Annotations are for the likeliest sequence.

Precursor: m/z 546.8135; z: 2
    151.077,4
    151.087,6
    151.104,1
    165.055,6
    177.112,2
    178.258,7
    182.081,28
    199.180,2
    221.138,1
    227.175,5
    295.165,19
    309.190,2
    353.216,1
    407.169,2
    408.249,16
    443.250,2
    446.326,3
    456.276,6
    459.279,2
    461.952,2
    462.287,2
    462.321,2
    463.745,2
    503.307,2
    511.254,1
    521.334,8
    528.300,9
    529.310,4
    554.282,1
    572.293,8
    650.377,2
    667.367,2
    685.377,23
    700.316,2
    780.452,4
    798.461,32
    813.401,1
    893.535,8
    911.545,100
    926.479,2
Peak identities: 182.081 -> y_1+; 295.165 -> y_2+; 408.249 -> y_3+; 521.334 -> y_4+; 650.377 -> y_5+; 227.175 -> b_2+; 443.250 -> b_4+; 572.293 -> b_5+; 685.377 -> b_6+; 798.461 -> b_7+; 911.545 -> b_8+; 554.282 -> b_5-H2O+; 667.367 -> b_6-H2O+; 780.452 -> b_7-H2O+; 893.535 -> b_8-H2O+; 199.180 -> a_2+
Ranking:
1) LLSEELLLY (firm, 99%)
Mods: none
Calculated monoisotopic mass: 1091.6114 Da
Precursor mass error: +0.9 ppm
Bonds covered: 6 of 8
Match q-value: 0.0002
Protein match: Regulator of G-protein signaling 3 (RGS3, P49796)
Protein's organism: Homo sapiens
Residues the ladder does not order: S3-E4

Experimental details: The sample derives from Homo sapiens. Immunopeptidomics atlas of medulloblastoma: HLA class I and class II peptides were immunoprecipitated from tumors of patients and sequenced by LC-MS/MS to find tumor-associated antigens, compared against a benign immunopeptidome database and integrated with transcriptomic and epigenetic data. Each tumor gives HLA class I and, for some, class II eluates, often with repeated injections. Digestion enzyme: none used. The mass spectrometer used was Orbitrap Fusion Lumos, with CID as the fragmentation method.